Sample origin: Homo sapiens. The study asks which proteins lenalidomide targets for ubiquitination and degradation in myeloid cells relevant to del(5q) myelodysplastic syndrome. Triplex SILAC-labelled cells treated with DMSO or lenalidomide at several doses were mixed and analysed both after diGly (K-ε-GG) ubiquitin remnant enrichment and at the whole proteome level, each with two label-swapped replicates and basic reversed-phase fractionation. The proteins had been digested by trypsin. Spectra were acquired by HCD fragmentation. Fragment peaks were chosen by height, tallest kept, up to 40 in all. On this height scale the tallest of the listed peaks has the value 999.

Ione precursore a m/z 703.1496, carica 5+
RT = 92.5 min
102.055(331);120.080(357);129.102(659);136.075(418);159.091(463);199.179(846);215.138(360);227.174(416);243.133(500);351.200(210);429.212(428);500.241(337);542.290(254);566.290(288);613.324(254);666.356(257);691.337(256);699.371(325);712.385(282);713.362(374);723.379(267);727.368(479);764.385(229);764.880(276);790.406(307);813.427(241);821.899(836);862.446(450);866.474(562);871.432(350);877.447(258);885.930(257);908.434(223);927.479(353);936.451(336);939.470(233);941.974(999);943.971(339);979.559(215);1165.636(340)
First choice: AKEFTNVYIKNFGEEVDDESLKELFSQFGK
Posterior probability: 0.90
Precursor mass error: -2.2 ppm; Intensity explained: 36%; Protein's organism: Homo sapiens; Precursor neutral mass: 3510.712 Da
Fragment annotation: {"y3": 351.200, "y5": 566.290, "y6": 713.362, "y9(2+)": 542.290, "y13(2+)": 764.385, "y14(2+)": 821.899, "y15(2+)": 871.432, "b6": 691.337, "b7": 790.406, "b15(2+)": 885.930, "y1-18": 129.102, "imm(E)": 102.055, "imm(F)": 120.080, "imm(Y)": 136.075, "y13(2+) isotope": 764.880}